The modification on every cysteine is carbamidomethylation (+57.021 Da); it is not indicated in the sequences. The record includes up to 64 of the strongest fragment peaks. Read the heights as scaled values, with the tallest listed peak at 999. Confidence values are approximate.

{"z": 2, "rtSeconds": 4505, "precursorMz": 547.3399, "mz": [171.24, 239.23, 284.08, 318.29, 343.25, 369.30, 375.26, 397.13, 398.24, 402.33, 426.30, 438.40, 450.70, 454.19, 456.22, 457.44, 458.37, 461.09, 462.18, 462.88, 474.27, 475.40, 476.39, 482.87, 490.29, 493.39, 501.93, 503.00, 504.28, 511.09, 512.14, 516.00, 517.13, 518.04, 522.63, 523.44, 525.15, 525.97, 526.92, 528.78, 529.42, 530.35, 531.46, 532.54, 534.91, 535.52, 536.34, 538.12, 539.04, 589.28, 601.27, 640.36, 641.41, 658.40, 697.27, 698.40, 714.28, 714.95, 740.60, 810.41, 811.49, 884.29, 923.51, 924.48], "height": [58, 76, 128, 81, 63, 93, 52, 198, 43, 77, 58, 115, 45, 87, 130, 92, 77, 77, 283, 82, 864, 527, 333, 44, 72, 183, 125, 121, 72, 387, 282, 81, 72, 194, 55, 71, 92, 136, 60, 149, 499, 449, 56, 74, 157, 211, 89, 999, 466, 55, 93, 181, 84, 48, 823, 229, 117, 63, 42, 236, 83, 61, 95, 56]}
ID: VALIGFPSVGK[Label:13C(6)] - confident, 99%
Calculated monoisotopic mass: 1092.6639 Da | Precursor mass error: +1.3 ppm | Share of listed intensity explained: 35% | Cleavages seen: 6 of 10 | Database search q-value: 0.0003 | Protein match: Developmentally-regulated GTP-binding protein 2 (Drg2, Q9QXB9) | Position in protein: 65-75 | Precursor neutral mass: 1092.665 Da
Explained peaks: 171.24: b2, 284.08: b3, 369.30: a4, 397.13: b4, 398.24: b4 isotope, 426.30: a5, 454.19: b5, 462.18: y9^2+, 493.39: y5, 538.12: precursor-18^2+, 601.27: b6, 640.36: y6, 641.41: y6 isotope, 697.27: y7, 810.41: y8, 811.49: y8 isotope, 884.29: b9, 923.51: y9, 924.48: y9 isotope

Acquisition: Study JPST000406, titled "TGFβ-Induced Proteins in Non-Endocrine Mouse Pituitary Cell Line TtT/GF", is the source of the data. The sample is from Mus musculus. Conditions of this sample: strain: TtT/GF; material: cultured cells; silac mix: vehicle (light) and TGFβ (heavy); fraction: fraction 23. The protease here was trypsin. Data acquired on LTQ Orbitrap. MS2 resolution: low (0.5 m/z tolerance).